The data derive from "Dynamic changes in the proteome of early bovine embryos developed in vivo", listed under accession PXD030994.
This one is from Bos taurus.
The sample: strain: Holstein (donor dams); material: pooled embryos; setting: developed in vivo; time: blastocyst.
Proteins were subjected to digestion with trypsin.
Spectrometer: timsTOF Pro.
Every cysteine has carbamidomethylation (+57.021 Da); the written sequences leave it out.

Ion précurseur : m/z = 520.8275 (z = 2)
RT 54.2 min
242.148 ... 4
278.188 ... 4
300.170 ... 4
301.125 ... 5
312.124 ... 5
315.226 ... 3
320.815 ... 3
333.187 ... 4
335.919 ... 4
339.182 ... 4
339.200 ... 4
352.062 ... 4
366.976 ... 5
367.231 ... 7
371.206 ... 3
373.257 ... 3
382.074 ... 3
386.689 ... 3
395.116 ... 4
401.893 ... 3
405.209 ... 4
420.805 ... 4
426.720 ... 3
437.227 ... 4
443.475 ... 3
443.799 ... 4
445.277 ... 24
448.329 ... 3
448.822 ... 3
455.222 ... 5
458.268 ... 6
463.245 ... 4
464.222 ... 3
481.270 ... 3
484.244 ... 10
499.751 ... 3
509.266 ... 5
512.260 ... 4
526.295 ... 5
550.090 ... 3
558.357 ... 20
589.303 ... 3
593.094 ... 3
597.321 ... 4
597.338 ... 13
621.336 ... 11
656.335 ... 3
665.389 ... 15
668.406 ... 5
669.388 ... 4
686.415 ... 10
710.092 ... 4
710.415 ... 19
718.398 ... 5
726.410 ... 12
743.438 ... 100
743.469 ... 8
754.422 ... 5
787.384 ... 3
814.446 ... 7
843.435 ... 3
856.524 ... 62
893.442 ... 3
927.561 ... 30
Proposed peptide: LALGQINIAK, very high
Mods: none
Formula: C47H85N13O13
Theoretical neutral mass: 1039.6390 Da
Error: +1.4 ppm
Bond coverage: 7 of 9
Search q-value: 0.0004
Residues whose order the peaks leave open: I8-K10
Matched peaks:
242.148 ... 4 QI internal
278.188 ... 4 ?
300.170 ... 4 ?
301.125 ... 5 ?
312.124 ... 5 ?
315.226 ... 3 ?
320.815 ... 3 ?
333.187 ... 4 ?
335.919 ... 4 ?
339.182 ... 4 ?
339.200 ... 4 ?
352.062 ... 4 ?
366.976 ... 5 ?
367.231 ... 7 ?
371.206 ... 3 ?
373.257 ... 3 ?
382.074 ... 3 ?
386.689 ... 3 ?
395.116 ... 4 ?
401.893 ... 3 ?
405.209 ... 4 ?
420.805 ... 4 ?
426.720 ... 3 ?
437.227 ... 4 ?
443.475 ... 3 ?
443.799 ... 4 ?
445.277 ... 24 y4
448.329 ... 3 ?
448.822 ... 3 ?
455.222 ... 5 ?
458.268 ... 6 ?
463.245 ... 4 ?
464.222 ... 3 ?
481.270 ... 3 ?
484.244 ... 10 ?
499.751 ... 3 ?
509.266 ... 5 ?
512.260 ... 4 ?
526.295 ... 5 ?
550.090 ... 3 ?
558.357 ... 20 y5
589.303 ... 3 ?
593.094 ... 3 ?
597.321 ... 4 ?
597.338 ... 13 ?
621.336 ... 11 ?
656.335 ... 3 ?
665.389 ... 15 ?
668.406 ... 5 ?
669.388 ... 4 y6-NH3
686.415 ... 10 y6
710.092 ... 4 ?
710.415 ... 19 b7
718.398 ... 5 ?
726.410 ... 12 y7-NH3
743.438 ... 100 y7
743.469 ... 8 ?
754.422 ... 5 ?
787.384 ... 3 ?
814.446 ... 7 ?
843.435 ... 3 ?
856.524 ... 62 y8
893.442 ... 3 ?
927.561 ... 30 y9